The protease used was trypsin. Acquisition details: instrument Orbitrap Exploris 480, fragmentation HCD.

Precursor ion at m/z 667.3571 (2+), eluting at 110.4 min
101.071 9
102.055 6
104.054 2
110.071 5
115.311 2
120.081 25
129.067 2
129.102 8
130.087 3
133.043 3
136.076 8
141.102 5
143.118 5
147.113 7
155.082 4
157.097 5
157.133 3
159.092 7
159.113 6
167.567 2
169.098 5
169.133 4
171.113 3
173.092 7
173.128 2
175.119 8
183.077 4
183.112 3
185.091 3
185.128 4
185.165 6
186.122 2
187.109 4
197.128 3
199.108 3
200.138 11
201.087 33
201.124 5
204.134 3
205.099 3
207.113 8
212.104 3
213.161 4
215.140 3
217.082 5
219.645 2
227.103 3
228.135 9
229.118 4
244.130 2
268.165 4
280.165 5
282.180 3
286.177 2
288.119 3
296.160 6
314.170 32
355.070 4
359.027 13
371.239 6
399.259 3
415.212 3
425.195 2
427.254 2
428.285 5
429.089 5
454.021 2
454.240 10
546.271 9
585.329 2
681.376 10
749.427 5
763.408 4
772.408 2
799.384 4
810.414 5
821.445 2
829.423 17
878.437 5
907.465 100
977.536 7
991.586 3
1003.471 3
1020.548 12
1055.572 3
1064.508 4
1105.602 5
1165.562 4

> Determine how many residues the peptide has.
The peptide has 11 residues.

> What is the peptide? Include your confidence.
#1 EALLPEFYPVR (prob. 90%)

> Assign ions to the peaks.
- 175.12: y1
- 371.24: y3
- 681.38: y5
- 810.41: y6
- 907.47: y7
- 454.24: y7++
- 1020.55: y8
- 201.09: b2
- 314.17: b3
- 427.25: b4
- 183.08: b2-H2O
- 296.16: b3-H2O
- 102.06: a1
- 173.09: a2
- 286.18: a3
- 399.26: a4
- 157.13: internal AL-CO
- 169.13: internal PV-CO
- 185.13: internal AL
- 197.13: internal PV
- 199.11: internal PE-CO
- 227.10: internal PE
- 120.08: immonium F
- 136.08: immonium Y

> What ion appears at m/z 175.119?
Peak m/z 175.119 -> y1: the last residue (R), charge 1+.

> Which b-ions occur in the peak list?
b2, b3 and b4.

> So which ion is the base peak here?
The signal at m/z 907.465 is annotated y7: the last 7 residues (PEFYPVR), charge 1+.